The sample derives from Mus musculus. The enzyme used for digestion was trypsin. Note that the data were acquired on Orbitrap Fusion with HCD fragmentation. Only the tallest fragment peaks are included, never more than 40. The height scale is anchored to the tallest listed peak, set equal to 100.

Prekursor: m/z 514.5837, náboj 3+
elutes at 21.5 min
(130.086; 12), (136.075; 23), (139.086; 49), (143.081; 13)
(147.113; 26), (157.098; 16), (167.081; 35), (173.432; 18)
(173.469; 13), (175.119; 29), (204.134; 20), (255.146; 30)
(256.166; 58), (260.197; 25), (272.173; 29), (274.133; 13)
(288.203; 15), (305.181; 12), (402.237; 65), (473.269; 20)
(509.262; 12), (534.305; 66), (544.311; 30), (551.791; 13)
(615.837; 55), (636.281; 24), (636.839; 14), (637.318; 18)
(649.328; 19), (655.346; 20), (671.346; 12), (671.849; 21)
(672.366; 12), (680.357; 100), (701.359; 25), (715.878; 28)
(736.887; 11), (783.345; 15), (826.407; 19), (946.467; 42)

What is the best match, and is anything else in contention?
1. GPHAASDFSQAAPTGK	secure, 99%

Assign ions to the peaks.
147.113 -> y1, 204.134 -> y2, 305.181 -> y3, 402.237 -> y4, 473.269 -> y5, 544.311 -> y6, 672.366 -> y7, 636.281 -> b7, 783.345 -> b8, 130.086 -> y1-17, 655.346 -> y7-17, 274.133 -> b3-18

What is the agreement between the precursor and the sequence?
The expected m/z is 514.5829, making the error +1.5 ppm.

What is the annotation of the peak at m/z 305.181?
m/z 305.181 is y3: the last 3 residues (TGK), charge 1+.

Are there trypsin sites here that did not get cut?
No site was missed.

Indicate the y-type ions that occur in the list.
y1, y2, y3, y4, y5, y6 and y7.